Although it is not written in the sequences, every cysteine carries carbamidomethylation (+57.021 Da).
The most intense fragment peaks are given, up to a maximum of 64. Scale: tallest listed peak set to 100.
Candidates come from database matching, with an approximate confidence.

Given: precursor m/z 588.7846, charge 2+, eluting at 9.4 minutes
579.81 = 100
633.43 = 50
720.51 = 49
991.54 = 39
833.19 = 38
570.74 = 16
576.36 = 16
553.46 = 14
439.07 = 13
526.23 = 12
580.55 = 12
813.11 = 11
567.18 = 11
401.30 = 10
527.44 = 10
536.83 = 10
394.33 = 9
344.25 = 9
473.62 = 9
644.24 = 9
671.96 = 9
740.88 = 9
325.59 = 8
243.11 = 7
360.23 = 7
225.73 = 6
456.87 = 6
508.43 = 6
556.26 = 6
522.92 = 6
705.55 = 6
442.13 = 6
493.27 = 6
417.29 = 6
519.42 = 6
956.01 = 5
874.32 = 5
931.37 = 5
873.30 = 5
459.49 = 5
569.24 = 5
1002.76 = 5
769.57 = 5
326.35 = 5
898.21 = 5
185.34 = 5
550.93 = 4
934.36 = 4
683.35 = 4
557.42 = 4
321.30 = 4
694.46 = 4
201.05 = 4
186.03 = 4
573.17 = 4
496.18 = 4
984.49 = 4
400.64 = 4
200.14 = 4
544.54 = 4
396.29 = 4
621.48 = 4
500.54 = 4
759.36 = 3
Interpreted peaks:
519.42,y_4
576.36,y_5 +G
633.43,y_6 +G
720.51,y_7 +S
833.19,y_8 +L
417.29,y_8++
991.54,y_10 +GT
186.03,b_2 +NA
243.11,b_3 +G
344.25,b_4 +T
544.54,b_6 +LS
874.32,b_10
526.23,b_6-H2O
984.49,b_11-H2O
579.81,precursor-H2O++
Proposed sequence: NAGTLSGGESQR
Reliability: 0.99
Elemental formula: C45H77N17O20
Calculated monoisotopic mass: 1175.5531 Da
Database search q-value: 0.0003
Protein match: UvrABC system protein A (uvrA, A0A1F2PF31)
Protein positions: 479-490
Taxon: Acetobacterium wieringae
Order taken from the database: N1-A2, E9-S10, Q11-R12

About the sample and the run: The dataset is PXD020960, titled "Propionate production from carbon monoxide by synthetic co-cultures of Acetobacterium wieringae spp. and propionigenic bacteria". Species listed for the study: Acetobacterium wieringae and Anaerotignum neopropionicum DSM 3847. Conditions of this sample: strain: Acetobacterium wieringae strain JM + Anaerotignum neopropionicum DSM 3847; material: cell pellet; treatment: carbon monoxide with 20 mM acetate; medium: basal medium with 1 mM formate, 0.1 g/L yeast extract, 20 mM acetate, CO/N2/CO2 (50:30:20) headspace; time: day 4; extract: SDS lysate, in-gel trypsin digest; fraction: gel slice 1. The digestion used trypsin. Which instrument and fragmentation? LTQ Orbitrap and CID. The fragment scans are low resolution (about ±0.5 m/z).